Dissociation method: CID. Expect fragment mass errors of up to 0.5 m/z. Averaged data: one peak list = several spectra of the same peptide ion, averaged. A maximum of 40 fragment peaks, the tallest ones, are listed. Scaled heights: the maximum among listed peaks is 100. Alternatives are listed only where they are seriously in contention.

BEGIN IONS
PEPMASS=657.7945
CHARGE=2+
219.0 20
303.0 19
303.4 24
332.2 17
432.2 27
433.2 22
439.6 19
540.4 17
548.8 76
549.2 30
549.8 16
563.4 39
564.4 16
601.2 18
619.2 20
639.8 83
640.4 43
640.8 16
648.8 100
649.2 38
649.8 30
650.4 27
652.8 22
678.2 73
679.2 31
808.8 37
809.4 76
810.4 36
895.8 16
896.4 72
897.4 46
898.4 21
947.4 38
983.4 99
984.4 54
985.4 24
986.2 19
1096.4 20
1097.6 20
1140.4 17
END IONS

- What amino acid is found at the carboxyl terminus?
  Residue: arginine (R).

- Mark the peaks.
  y2 (303.4) | y3 (432.2) | y4 (563.4) | y5 (678.2) | y6 (809.4) | y7 (896.4) | y8 (983.4) | y9 (1096.4) | y9++ (548.8) | b2 (219.0) | b3 (332.2) | b10 (1140.4) | b6-H2O (619.2) | prec-H2O++ (648.8) | y4 M+1 (564.4) | y5 M+1 (679.2) | y6 M+1 (810.4) | y7 M+1 (897.4) | y8 M+1 (984.4)

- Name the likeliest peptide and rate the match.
  1. FALSSMDMEQR [99%]

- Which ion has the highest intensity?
  Identity of m/z 648.8: prec-H2O++ - the whole peptide after loss of water.

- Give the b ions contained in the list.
  b2, b3 and b10.

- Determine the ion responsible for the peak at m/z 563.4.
  m/z: 563.4 | Ion: y4 | Description: the last 4 residues (MEQR), charge 1+